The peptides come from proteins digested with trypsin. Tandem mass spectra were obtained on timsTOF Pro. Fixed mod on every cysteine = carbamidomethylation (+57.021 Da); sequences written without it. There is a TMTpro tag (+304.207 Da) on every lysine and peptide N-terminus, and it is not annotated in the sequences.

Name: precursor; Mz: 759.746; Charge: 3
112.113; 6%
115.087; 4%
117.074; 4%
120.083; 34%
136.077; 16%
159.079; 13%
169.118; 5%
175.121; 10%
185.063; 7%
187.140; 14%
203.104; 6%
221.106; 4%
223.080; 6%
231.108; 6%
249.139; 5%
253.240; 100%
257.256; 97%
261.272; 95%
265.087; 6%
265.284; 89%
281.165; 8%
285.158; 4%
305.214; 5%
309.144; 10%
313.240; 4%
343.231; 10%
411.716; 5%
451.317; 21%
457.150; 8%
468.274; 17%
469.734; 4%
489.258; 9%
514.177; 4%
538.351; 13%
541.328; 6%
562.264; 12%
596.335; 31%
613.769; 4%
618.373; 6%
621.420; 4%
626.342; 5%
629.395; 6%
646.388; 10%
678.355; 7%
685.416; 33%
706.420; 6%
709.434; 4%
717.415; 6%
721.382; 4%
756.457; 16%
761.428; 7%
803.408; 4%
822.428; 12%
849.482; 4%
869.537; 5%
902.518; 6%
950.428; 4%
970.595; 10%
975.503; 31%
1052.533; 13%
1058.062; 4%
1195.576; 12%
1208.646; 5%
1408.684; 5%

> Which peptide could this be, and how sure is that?
  YAGPEDDAAITLAFSK (secure, 99%)

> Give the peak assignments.
120.083 [immonium F]; 685.416 [y3]; 596.335 [b3]; 451.317 [y1]; 468.274 [b1]; 136.077 [immonium Y]; 756.457 [y4]; 538.351 [y2]; 822.428 [b5]; 970.595 [y6]; 869.537 [y5]; 305.214 [tag ion]; 1408.684 [b11]

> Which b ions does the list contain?
b1, b3, b5 and b11.

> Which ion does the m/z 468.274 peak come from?
You are looking at b1 at m/z 468.274, which corresponds to the first residue (Y), charge 1+.